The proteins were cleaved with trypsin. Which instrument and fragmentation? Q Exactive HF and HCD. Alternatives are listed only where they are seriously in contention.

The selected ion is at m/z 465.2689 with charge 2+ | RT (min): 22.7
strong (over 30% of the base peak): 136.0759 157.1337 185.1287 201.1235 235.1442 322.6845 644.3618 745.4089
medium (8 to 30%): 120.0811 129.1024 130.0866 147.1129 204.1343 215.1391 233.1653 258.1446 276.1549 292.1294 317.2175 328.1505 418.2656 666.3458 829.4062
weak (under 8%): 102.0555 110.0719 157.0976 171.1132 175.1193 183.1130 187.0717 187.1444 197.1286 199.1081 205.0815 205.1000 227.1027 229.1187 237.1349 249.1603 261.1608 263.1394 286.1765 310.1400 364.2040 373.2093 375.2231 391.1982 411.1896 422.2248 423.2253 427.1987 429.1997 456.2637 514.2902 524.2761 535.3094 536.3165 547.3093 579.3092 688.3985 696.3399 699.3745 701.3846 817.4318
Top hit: AITPETLGK
Assignment confidence: secure, 99%
Modified residues: none; Monoisotopic mass: 928.5229 Da; Explained intensity: 57%; Cleavage: one end was not made by the enzyme; Stretches of unproven order: A1-I2
Assignments:
- 157.1337: a2
- 185.1287: b2
- 644.3618: y6
- 201.1235: y4-NH3 2+
- 322.6845: y6 2+
- 745.4089: y7
- 129.1024: y1-H2O
- 147.1129: y1
- 215.1391: int. IT
- 418.2656: y4
- 204.1343: y2
- 328.1505: int. TPE
- 317.2175: y3
- 130.0866: y1-NH3
- 227.1027: int. PE
- 199.1081: int. TP
- 547.3093: y5
- 373.2093: y7 2+
- 286.1765: b3
- 310.1400: int. TPE-H2O
- 429.1997: int. TPET
- 456.2637: precursor-H2O 2+
- 102.0555: imm. E
- 187.1444: int. IT-CO
- 171.1132: int. LG
- 364.2040: y7-H2O 2+
- 197.1286: int. IT-H2O